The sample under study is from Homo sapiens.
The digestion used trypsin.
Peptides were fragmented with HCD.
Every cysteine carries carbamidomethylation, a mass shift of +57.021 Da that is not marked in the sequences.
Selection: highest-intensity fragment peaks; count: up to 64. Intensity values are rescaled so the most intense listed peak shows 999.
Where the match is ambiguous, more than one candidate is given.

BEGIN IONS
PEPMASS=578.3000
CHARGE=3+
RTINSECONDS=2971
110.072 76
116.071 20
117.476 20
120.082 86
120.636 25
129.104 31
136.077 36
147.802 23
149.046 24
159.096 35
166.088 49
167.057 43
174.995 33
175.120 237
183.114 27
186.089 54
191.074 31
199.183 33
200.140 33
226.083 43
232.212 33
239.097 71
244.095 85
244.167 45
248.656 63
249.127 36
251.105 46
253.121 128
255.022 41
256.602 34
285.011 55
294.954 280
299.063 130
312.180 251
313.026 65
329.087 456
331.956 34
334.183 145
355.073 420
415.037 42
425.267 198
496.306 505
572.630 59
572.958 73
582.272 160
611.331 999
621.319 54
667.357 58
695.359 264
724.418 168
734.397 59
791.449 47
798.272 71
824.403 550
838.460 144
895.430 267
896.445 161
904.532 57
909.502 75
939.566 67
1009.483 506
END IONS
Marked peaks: 175.120 = y1 +R, 312.180 = y2 +H, 425.267 = y3 +I, 496.306 = y4 +A, 248.656 = y4^2, 611.331 = y5 +D, 724.418 = y6 +I, 838.460 = y7 +N, 909.502 = y8 +A, 582.272 = b4, 695.359 = b5 +L, 824.403 = b6 +E, 895.430 = b7 +A, 1009.483 = b8 +N, 572.630 = prec-NH3^3, 186.089 = AN internal, 110.072 = imm H, 120.082 = imm F, 136.077 = imm Y
Best hit: FRDYLEANIDAIHR
How sure: confident, 99%
Lower-ranked matches: nothing close
Mods: none
Calculated mass: 1731.8693 Da
Precursor error: +5.1 ppm
From protein: Cas scaffolding protein family member 4 (CASS4, Q9NQ75)
Species: Homo sapiens
Order not shown by the fragments: F1-Y4